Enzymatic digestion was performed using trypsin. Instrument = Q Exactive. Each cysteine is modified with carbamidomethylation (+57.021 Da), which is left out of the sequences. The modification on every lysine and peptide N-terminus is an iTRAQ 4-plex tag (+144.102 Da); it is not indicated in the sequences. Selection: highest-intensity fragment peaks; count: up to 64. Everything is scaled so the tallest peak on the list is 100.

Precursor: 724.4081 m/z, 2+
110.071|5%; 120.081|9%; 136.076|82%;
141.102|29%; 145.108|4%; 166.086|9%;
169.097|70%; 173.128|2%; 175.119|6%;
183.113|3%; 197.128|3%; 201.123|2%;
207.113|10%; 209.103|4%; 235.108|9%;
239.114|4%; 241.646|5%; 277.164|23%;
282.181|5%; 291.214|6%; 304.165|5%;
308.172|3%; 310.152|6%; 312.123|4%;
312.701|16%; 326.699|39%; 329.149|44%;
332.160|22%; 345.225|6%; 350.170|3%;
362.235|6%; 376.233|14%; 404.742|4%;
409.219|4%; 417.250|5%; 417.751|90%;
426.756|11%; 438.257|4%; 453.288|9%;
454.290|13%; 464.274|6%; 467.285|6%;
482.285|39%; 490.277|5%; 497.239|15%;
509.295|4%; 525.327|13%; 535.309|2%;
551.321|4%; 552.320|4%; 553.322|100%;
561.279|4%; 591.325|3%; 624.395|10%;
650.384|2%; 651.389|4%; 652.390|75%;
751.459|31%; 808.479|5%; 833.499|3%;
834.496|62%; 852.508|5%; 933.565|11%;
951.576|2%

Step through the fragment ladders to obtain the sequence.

Precursor at m/z 724.4081 and 2+, hence neutral mass 1446.802 Da.

In the y series, reading runs from the C-terminus and begins at water plus a proton (19.018):
y1 166.086: +147.068 = F
y2 329.149: +163.063 = Y
y4 497.239: +168.090 = a gap consistent with A + P
Step from the final y ion to the whole peptide (MH+): 950.57 = an unresolved gap

Stepping through the b ions from the N-terminus, beginning from a proton (1.007):
b2 345.225: +344.218 = a gap consistent with L/I + S, or T + V, after taking off the terminal +144.10
b3 482.285: +137.060 = H
b4 553.322: +71.037 = A
b5 652.390: +99.068 = V
b6 751.459: +99.069 = V
b7 852.508: +101.049 = T
b8 951.576: +99.068 = V

Sequence with mass gaps: {344.218}HAVVTV{168.090}YF.

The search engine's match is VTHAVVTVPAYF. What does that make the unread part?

344.218 = [iTRAQ4plex]-VT (calculated 344.218)
168.090 = PA (calculated 168.090)
Whole peptide: calculated 1446.799 Da, measured 1446.802.

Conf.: confident
Fragment assignments: H immonium 110.071 | F immonium 120.081 | Y immonium 136.076 | int. PA-CO 141.102 | intact tag 145.108 | y1 166.086 | int. PA 169.097 | int. VT-CO 173.128 | int. VT-H2O 183.113 | int. VP 197.128 | int. VT 201.123 | int. AY-CO 207.113 | int. HA 209.103 | int. AY 235.108 | int. TH 239.114 | int. HAV 308.172 | int. THA 310.152 | y2 329.149 | int. PAY 332.160 | b2 345.225 | b6^2 376.233 | int. THAV 409.219 | b7-H2O^2 417.751 | b7^2 426.756 | a3 454.290 | b3-H2O 464.274 | b8-H2O^2 467.285 | b3 482.285 | y4 497.239 | a4 525.327 | b4-H2O 535.309 | b4 553.322 | a5 624.395 | b5 652.390 | b6 751.459 | b7-H2O 834.496 | b7 852.508 | b8-H2O 933.565 | b8 951.576